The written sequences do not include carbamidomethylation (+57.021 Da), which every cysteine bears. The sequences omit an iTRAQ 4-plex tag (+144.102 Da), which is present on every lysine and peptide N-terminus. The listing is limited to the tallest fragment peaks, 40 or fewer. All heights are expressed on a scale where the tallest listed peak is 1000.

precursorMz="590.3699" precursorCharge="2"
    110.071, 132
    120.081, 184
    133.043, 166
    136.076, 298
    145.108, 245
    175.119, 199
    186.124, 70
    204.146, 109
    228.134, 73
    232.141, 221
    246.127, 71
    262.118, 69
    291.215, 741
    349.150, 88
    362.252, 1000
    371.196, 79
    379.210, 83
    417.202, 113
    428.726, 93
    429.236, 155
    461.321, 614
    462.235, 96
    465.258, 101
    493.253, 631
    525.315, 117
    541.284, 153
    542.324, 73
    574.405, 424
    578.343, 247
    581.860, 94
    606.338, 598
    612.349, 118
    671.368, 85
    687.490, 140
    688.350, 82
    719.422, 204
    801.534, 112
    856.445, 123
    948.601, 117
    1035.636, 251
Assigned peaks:
291.215	y1
362.252	y2
461.321	y3
574.405	y4
687.490	y5
801.534	y6
948.601	y7
232.141	b1
379.210	b2
493.253	b3
606.338	b4
719.422	b5
204.146	a1
465.258	a3
578.343	a4
581.860	p-NH3++
228.134	int. NL
262.118	int. FN
120.081	immonium F
145.108	intact tag
Candidates:
1. SFNLIVAK: confident, 99%
Formula: C50[13C]6H94N12[15N]2O13 | Precursor mass error: -1.2 ppm | Matched intensity: 70% | Backbone bonds with an ion: 7 of 7 | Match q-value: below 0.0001 | Protein match: Carnitine O-palmitoyltransferase 2, mitochondrial (Cpt2, P52825) | Measured neutral mass: 1178.725 Da | Stretches of unproven order: none

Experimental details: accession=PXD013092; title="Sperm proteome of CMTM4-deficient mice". The sample was taken from Mus musculus. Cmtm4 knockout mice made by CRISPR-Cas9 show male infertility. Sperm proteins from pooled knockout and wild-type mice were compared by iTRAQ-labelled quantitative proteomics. Sample details: material: sperm; itraq mix: Cmtm4 knockout and wild type. Protein cleavage by trypsin. Spectra were acquired on Q Exactive.